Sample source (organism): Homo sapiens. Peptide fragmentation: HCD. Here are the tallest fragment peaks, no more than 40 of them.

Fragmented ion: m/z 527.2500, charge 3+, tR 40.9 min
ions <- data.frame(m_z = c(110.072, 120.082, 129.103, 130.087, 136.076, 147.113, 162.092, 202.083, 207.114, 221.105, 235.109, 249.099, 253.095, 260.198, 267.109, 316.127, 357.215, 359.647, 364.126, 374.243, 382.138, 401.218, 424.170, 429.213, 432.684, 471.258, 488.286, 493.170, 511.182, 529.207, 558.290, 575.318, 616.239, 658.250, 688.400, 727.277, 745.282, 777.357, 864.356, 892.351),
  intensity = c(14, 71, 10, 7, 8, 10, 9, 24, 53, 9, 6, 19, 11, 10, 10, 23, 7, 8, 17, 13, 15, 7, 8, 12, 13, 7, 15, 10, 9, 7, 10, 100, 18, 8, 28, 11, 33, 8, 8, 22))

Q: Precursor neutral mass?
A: Neutral mass = 3 × (m/z − 1.00728) = 1578.728 Da.

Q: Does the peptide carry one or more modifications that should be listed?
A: No, none to report.

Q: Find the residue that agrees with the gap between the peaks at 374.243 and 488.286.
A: Gap of 114.043 observed, consistent with residue mass 114.043 for asparagine (N).

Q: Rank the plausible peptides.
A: SFEHDEFLSNNLK
P(correct): 0.90

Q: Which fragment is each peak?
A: 110.072 (imm(H)), 120.082 (imm(F)), 129.103 (y1-H2O), 130.087 (y1-NH3), 147.113 (y1), 202.083 (int SN), 207.114 (a2), 235.109 (b2), 249.099 (int EH-H2O), 253.095 (int HD), 260.198 (y2), 267.109 (int EH), 316.127 (int SNN), 357.215 (y3-NH3), 364.126 (int EHD-H2O), 374.243 (y3), 382.138 (int EHD), 429.213 (int LSNN), 471.258 (y4-NH3), 488.286 (y4), 511.182 (int EHDE), 529.207 (int FEHD), 558.290 (y5-NH3), 575.318 (y5), 616.239 (b5), 688.400 (y6), 727.277 (b6-H2O), 745.282 (b6), 864.356 (a7), 892.351 (b7)

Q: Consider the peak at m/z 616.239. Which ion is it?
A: The peak at m/z 616.239 is b5: the first 5 residues (SFEHD), charge 1+.

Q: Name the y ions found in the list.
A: y1, y2, y3, y4, y5 and y6.

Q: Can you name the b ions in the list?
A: b2, b5, b6 and b7.